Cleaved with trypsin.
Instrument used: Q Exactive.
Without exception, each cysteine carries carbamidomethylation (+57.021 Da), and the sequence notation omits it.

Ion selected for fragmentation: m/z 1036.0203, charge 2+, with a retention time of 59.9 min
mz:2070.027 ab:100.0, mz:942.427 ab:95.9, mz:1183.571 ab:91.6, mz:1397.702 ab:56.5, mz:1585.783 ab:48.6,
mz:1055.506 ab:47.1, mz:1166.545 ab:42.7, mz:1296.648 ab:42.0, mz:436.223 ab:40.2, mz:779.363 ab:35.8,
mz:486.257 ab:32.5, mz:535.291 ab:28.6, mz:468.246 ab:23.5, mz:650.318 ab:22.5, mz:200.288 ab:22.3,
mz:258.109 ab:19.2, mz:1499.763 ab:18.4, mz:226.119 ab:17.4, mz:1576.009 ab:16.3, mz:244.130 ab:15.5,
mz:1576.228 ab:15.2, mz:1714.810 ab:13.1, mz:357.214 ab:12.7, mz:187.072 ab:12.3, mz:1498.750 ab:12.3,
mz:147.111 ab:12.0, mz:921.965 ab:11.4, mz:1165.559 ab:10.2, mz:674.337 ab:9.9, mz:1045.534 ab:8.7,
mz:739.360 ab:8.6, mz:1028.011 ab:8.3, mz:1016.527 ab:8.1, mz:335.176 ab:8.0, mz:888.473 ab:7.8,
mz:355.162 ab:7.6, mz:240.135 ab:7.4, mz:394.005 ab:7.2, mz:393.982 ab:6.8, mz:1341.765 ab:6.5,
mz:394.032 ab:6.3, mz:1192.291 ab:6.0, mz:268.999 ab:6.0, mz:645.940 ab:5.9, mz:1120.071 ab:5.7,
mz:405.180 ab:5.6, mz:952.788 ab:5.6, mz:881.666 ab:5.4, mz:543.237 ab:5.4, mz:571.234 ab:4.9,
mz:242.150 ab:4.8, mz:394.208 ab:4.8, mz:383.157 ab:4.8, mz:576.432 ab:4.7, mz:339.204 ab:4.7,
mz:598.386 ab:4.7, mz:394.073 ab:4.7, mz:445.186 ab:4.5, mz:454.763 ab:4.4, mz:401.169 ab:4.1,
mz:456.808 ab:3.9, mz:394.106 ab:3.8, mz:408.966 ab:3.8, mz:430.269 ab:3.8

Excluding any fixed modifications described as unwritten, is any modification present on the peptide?
No modifications to list.

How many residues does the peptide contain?
It has 18 residues.

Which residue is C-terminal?
Lysine, symbol K.

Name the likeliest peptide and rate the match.
LDKESTTIQIYEDVTGMK
Reliability: very high

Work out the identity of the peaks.
m/z 147.11: y1
m/z 242.15: internal IQ
m/z 244.13: internal DK
m/z 335.18: y3
m/z 339.20: b3-H2O
m/z 357.21: b3
m/z 436.22: y4
m/z 468.25: b4-H2O
m/z 486.26: b4
m/z 535.29: y5
m/z 650.32: y6
m/z 674.34: b6
m/z 779.36: y7
m/z 888.47: b8
m/z 921.97: y16²⁺
m/z 942.43: y8
m/z 1016.53: b9
m/z 1055.51: y9
m/z 1165.56: y10-H2O
m/z 1166.55: y10-NH3
m/z 1183.57: y10
m/z 1296.65: y11
m/z 1397.70: y12
m/z 1498.75: y13
m/z 1499.76: y13 M+1
m/z 1585.78: y14
m/z 1714.81: y15